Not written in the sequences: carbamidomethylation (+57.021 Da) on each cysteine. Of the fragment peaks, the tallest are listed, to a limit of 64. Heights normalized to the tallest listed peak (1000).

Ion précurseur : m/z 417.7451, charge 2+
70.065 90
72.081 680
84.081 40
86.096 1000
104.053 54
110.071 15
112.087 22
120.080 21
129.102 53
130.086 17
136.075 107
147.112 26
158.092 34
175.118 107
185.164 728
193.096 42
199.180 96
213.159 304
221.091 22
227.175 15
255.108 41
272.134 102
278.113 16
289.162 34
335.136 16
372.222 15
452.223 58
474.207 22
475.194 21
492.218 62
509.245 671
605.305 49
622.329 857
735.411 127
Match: VLIGYNR - very high, 99%
Formula: C38H63N11O10
Calculated mass: 833.4759 Da
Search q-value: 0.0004
Measured neutral mass: 833.476 Da
Assignments: 175.118 -> y1 | 289.162 -> y2 | 452.223 -> y3 | 509.245 -> y4 | 622.329 -> y5 | 735.411 -> y6 | 213.159 -> b2 | 158.092 -> y1-NH3 | 272.134 -> y2-NH3 | 492.218 -> y4-NH3 | 605.305 -> y5-NH3 | 185.164 -> a2 | 193.096 -> internal GY-CO | 199.180 -> internal LI-CO | 221.091 -> internal GY | 227.175 -> internal LI | 278.113 -> internal YN | 335.136 -> internal GYN | 72.081 -> V immonium | 86.096 -> L/I immonium | 112.087 -> R-NH3 immonium | 136.075 -> Y immonium

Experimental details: The biological material was derived from Mytilus edulis. Digestive gland mitochondria; Pro-Q Diamond phosphoprotein enrichment; short SDS-PAGE, in-gel reduction, alkylation, trypsin digestion, StageTip cleanup; nano-LC reversed phase ESI-MS/MS on Q Exactive Plus, label-free. Sample details: material: digestive gland mitochondria; extract: phosphoprotein enrichment; treatment: normoxic control. Protease: trypsin.